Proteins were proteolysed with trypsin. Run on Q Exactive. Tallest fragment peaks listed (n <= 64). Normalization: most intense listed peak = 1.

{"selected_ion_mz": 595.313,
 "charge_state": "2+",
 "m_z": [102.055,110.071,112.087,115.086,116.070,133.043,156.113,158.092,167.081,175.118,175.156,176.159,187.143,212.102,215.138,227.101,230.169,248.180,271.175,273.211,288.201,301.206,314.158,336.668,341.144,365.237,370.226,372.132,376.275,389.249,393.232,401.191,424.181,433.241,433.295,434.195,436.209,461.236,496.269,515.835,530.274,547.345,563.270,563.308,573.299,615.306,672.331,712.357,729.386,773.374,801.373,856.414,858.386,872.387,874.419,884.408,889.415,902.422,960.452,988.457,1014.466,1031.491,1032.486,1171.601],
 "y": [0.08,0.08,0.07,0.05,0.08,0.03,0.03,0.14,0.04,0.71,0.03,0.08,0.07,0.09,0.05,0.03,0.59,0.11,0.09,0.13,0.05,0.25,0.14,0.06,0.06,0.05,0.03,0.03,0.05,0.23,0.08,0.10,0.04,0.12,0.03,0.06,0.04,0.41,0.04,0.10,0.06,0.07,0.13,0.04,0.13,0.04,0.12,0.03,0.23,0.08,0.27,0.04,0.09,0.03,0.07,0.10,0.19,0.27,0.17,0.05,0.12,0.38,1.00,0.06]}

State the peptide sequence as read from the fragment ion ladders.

Taking the precursor at m/z 595.313 with its charge of 2+, we get a neutral mass of 1188.611 Da.

Starting from water plus a proton (19.018), the y series reads from the C-terminus:
y1 175.118: +156.100 = R
y2 288.201: +113.083 = L/I
y3 389.249: +101.048 = T
y 729.386: +340.137 = an open gap
y 889.415: +160.029 = C(+57.02)
Final y -> MH+: 300.20 = A with the terminal +229.16

b series, read from the N-terminus, starting from a proton (1.007):
b1 301.206: +300.199 = A with the terminal +229.16
b2 461.236: +160.030 = C(+57.02)
b4 672.331: +211.095 = tentatively N + P, order unknown
b5 801.373: +129.042 = E
b6 902.422: +101.049 = T
Difference between MH+ less water and the last b ion: 269.19 = tentatively L/I + R, order unknown

What the steps support is (tmt)-AC(cam)[gap 211.095]ETLR; they leave the rest open. L is written for L/I.

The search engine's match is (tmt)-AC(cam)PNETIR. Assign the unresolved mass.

PN accounts for the 211.095 gap (calc. 211.096).
The whole peptide comes to 1188.612 Da, against 1188.611 measured.

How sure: 99%
Labelled peaks:
- 102.055: Imm-E
- 112.087: Imm-R-17
- 133.043: Imm-C(cam)
- 158.092: y1-17
- 175.118: y1
- 187.143: internal-TI-28
- 212.102: internal-PN
- 215.138: internal-TI
- 230.169: intact tag
- 271.175: y2-17
- 273.211: a1
- 288.201: y2
- 301.206: b1
- 341.144: internal-PNE
- 372.132: internal-C(cam)PN
- 389.249: y3
- 433.241: a2
- 436.209: y7-18^2
- 461.236: b2
- 615.306: y5-17
- 672.331: b4
- 712.357: y6-17
- 729.386: y6
- 773.374: a5
- 801.373: b5
- 872.387: y7-17
- 884.408: b6-18
- 889.415: y7
- 902.422: b6